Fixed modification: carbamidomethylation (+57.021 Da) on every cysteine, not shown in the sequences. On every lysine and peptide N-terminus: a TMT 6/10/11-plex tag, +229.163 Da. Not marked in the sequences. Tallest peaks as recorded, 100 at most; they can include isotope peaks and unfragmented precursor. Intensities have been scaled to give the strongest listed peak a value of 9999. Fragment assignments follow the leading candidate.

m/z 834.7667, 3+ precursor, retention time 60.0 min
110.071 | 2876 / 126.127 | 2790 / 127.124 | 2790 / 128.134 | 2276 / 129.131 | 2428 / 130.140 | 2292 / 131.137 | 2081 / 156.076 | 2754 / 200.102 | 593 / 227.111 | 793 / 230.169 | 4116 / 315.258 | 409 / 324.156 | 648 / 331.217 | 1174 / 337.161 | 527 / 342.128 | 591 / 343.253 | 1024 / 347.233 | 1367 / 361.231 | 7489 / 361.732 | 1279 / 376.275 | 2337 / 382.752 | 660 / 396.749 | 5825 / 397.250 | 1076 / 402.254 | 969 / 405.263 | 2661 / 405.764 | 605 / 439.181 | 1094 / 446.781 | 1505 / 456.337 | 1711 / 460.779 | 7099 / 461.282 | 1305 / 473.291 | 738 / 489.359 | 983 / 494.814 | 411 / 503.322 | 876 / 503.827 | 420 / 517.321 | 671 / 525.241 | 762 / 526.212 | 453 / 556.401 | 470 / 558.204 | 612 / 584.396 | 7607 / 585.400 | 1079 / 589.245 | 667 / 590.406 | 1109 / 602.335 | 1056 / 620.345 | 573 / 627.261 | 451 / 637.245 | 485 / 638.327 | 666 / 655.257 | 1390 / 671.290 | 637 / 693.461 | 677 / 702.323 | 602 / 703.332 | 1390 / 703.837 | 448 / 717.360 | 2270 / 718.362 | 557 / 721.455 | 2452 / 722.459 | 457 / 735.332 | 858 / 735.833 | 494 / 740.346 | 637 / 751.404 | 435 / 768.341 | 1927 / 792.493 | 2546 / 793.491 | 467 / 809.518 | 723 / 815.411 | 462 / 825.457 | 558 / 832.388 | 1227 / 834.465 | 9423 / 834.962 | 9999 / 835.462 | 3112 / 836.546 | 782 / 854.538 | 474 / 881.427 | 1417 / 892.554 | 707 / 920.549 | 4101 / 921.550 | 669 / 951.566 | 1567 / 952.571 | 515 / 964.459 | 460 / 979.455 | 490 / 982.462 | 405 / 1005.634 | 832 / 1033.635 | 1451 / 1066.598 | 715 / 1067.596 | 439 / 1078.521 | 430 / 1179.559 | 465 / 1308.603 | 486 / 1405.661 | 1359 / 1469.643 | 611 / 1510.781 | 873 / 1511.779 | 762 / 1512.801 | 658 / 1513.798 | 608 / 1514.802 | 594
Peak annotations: 584.40: b3; 361.23: b4^2; 460.78: b6^2; 396.75: b5^2; 230.17: intact tag; 920.55: b6; 110.07: H immonium; 126.13: tag reporter; 127.12: tag reporter; 156.08: y1; 792.49: b5; 721.46: b4; 129.13: tag reporter; 130.14: tag reporter; 128.13: tag reporter; 131.14: tag reporter; 456.34: b2; 1033.64: b7; 655.26: int(PPEDSE); 703.33: y13-CH4SO^2; 1405.66: y13-CH4SO; 461.28: b6^2 M+1; 361.73: b4^2 M+1; 439.18: int(PPED); 585.40: b3 M+1; 397.25: b5^2 M+1; 343.25: b1; 735.33: y13^2; 1005.63: a7; 227.11: y2; 525.24: y5-CH4SO; 892.55: a6; 693.46: a4; 517.32: b7^2; 921.55: b6 M+1; 589.25: y5; 638.33: y6-CH4SO; 324.16: int(PPE); 671.29: int(PEDSEI); 558.20: int(PEDSE); 1469.64: y13; 702.32: y6; 200.10: int(AQ); 342.13: int(PED); 337.16: int(QHA); 735.83: y13^2 M+1; 1308.60: y12-CH4SO; 556.40: a3; 793.49: b5 M+1; 815.41: y7; 722.46: b4 M+1; 526.21: int(PPEDS); 703.84: y13-CH4SO^2 M+1; 751.40: y7-CH4SO; 315.26: a1
Peptide: LIQHAQIPPEDSEIITNM[Oxidation]AH
Estimated probability: 99%
Close rivals: nothing close
Modified residues: oxidation on M18
Formula: C106[13C]4H177N28[15N]O35S
Calculated monoisotopic mass: 2501.2787 Da
Error: -0.2 ppm
Backbone bonds with an ion: 12 of 19
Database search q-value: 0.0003
Cleavage: one end was not made by the enzyme

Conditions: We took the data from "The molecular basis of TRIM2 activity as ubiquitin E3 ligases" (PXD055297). Species listed for the study: Homo sapiens and Mus musculus. Experimental condition: method: TMT isobaric labelling, high pH reversed-phase fractionation, nanoLC-MS/MS DDA; fraction: fraction 10. Protease used: trypsin. Fragmentation by HCD.